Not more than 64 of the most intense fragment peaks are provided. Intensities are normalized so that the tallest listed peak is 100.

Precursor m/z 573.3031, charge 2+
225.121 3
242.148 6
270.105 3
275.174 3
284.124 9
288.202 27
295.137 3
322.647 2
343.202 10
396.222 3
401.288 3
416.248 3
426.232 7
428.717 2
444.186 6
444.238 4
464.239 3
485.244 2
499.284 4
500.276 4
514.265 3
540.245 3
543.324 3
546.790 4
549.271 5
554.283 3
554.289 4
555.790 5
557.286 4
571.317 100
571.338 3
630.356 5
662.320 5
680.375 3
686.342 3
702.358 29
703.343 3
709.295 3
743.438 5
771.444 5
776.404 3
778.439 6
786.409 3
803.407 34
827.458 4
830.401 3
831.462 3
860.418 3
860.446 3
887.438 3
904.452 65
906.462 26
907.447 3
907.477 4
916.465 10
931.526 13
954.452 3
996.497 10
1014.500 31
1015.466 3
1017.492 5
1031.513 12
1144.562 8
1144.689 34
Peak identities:
225.121 → b_2-17
242.148 → b_2
284.124 → int(PAD)
288.202 → y_2
416.248 → a_4
426.232 → b_4-18
444.238 → b_4
554.289 → y_5-17
571.317 → y_5
702.358 → y_6
803.407 → y_7
904.452 → y_8
954.452 → b_9-17
1014.500 → y_9-18
Sequence: IQTTMPADLR
Chance of being right: 99%
Lower-ranked matches: none close
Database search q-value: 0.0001 | From protein: Polyphosphate kinase (ppk1, A0A0H3C7E3) | Species: Caulobacter vibrioides | Precursor neutral mass: 1144.592 Da | Residues the ladder does not order: I1-Q2, P6-D8, L9-R10

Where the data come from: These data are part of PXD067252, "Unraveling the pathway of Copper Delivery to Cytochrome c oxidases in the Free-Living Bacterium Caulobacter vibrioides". The sample comes from Caulobacter vibrioides NA1000. Experimental condition: strain: NA1000; material: whole cells. The enzyme used for digestion was trypsin. The data come from timsTOF Pro.